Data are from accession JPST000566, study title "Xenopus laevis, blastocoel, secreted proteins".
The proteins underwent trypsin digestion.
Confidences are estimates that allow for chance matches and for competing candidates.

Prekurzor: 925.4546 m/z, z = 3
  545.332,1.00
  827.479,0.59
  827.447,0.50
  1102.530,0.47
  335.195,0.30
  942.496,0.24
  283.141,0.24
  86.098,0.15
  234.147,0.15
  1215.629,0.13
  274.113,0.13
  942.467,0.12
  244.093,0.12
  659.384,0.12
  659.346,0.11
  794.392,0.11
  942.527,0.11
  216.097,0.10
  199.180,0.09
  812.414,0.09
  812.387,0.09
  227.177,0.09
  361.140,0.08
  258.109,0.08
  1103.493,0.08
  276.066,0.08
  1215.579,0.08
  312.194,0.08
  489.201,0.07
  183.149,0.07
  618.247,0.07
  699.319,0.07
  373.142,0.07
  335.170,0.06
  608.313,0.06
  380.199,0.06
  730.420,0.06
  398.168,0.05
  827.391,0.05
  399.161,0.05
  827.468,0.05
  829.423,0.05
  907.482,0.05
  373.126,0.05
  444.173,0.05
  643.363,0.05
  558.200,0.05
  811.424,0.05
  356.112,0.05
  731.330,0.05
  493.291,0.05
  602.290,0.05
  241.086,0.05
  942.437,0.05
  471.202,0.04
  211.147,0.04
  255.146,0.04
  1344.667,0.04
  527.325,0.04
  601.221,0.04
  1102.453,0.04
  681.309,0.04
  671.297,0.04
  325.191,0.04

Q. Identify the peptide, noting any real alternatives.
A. LLNTNSWISSADQELC(cam)DPANPITSK
Match probability: 99%

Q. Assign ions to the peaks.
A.
* 234.147 = y2
* 335.195 = y3
* 545.332 = y5
* 659.384 = y6
* 730.420 = y7
* 827.468 = y8
* 1102.530 = y10
* 1215.579 = y11
* 608.313 = y11^2
* 1344.667 = y12
* 794.392 = y14^2
* 227.177 = b2
* 643.363 = b6
* 829.423 = b7
* 942.496 = b8
* 527.325 = y5-H2O
* 811.424 = b7-H2O
* 812.387 = b7-NH3
* 199.180 = a2
* 183.149 = int. PI-CO
* 211.147 = int. PI
* 216.097 = int. NT
* 244.093 = int. DQ
* 258.109 = int. QE
* 276.066 = int. C(cam)D
* 283.141 = int. PAN
* 312.194 = int. PIT
* 325.191 = int. NPI
* 361.140 = int. SSAD
* 373.126 = int. C(cam)DP
* 373.142 = int. DQE
* 380.199 = int. PANP
* 398.168 = int. DPAN
* 444.173 = int. ADQE
* 86.098 = L/I immonium

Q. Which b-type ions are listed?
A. b2, b6, b7 and b8.